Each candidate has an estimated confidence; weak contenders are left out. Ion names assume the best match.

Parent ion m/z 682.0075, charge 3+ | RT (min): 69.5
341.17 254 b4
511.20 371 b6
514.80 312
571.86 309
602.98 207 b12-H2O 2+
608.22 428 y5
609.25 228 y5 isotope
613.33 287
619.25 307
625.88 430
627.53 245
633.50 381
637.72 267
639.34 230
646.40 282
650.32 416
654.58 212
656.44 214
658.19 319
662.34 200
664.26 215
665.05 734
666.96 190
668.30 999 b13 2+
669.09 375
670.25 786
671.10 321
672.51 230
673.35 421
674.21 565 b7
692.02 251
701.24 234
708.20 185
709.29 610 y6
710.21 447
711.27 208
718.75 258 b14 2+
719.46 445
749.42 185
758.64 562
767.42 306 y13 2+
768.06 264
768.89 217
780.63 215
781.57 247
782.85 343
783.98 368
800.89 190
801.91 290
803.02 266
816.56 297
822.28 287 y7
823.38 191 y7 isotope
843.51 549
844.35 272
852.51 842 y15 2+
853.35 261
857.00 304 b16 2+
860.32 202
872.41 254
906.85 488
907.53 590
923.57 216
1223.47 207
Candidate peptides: {"GALVGLYQDSSMLTFEGQK": 0.90}
Theoretical neutral mass: 2042.9983 Da
Precursor error: +1.2 ppm
Explained intensity: 27%
Backbone bonds with an ion: 7 of 18
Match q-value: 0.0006
Order not fixed by the main ion series: G1-V4, G5-L6, Q8-M12, F15-E16, G17-K19

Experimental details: The sample was digested using trypsin. MS2 fragmentation method: CID. Fragment tolerance: 0.5 m/z.